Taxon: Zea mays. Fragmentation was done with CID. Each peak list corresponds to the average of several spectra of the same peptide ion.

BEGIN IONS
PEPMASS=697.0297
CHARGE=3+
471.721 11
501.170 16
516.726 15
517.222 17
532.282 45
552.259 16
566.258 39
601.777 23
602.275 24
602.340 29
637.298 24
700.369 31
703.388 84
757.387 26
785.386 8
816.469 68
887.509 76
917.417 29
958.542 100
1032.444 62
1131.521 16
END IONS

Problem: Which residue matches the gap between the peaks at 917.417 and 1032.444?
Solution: gap=115.027; residue=aspartate (D); residue mass=115.027

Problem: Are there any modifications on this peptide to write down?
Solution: Yes, list carbamidomethylation on C8.

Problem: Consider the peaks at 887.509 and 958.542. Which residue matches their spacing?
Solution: Spacing 71.033 -> alanine (A), residue mass 71.037.

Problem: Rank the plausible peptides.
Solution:
  RFDLPAGC[Carbamidomethyl]DVAAITVQLDK: 99%

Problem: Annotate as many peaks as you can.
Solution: {"958.542": "y9+", "703.388": "y6+", "887.509": "y8+", "816.469": "y7+", "1032.444": "b9+", "532.282": "b4+", "566.258": "b10++", "700.369": "b6+", "602.340": "y5+", "917.417": "b8+", "757.387": "b7+", "637.298": "b12++", "602.275": "b11++ isotope", "601.777": "b11++", "517.222": "b9++ isotope", "501.170": "PAGC[Carbamidomethyl]D internal", "1131.521": "b10+", "516.726": "b9++", "785.386": "b15-NH3++"}

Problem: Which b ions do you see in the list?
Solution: b4, b6, b7, b8, b9, b10, b11 and b12.

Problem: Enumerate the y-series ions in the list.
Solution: y5, y6, y7, y8 and y9.